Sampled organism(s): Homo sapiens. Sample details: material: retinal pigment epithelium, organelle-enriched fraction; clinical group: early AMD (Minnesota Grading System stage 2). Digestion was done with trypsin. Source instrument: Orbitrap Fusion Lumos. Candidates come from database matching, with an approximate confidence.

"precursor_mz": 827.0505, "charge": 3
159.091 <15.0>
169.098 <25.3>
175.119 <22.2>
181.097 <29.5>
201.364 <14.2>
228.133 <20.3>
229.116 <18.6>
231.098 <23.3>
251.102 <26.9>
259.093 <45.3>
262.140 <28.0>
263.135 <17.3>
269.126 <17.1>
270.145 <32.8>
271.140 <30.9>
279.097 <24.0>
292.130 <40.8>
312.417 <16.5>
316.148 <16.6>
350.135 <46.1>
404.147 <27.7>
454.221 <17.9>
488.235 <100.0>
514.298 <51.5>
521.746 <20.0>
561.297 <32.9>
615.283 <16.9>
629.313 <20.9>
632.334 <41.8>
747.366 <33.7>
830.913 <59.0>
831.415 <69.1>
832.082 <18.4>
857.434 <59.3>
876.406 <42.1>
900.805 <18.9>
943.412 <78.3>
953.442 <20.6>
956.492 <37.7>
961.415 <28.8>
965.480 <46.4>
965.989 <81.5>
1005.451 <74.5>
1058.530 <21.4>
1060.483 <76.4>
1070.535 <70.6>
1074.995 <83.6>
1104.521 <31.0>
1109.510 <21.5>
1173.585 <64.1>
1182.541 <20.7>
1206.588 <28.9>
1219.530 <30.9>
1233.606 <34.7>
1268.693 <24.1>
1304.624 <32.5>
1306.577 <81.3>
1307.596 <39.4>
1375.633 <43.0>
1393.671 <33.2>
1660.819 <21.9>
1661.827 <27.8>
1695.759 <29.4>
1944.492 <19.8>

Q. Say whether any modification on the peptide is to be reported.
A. No modifications to list.

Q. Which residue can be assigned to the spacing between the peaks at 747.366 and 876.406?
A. Measured gap 129.040 versus residue mass 129.043: a match to glutamate (E).

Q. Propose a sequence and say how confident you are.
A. ERVDDSTGTVISDVEEDAGELSR, secure

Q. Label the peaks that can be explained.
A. 175.119 (y1+); 269.126 (b2-NH3+); 316.148 (int(ISD)); 521.746 (b10-H2O++); 561.297 (y5+); 615.283 (b5+); 632.334 (y6+); 747.366 (y7+); 876.406 (y8+); 943.412 (b9-H2O+); 961.415 (b9+); 1005.451 (y9+); 1060.483 (b10+); 1104.521 (y10+); 1109.510 (b21++); 1173.585 (b11+); 1219.530 (y11+); 1306.577 (y12+); 1375.633 (b13+)
Probably mixed in: EEYQPATPGLGMFVEVKDPEDK [z=3] - 259.093 (b2+); 262.140 (y2+); 488.235 (y4+); 1058.530 (y9+); 1393.671 (y12+); 1660.819 (y15+)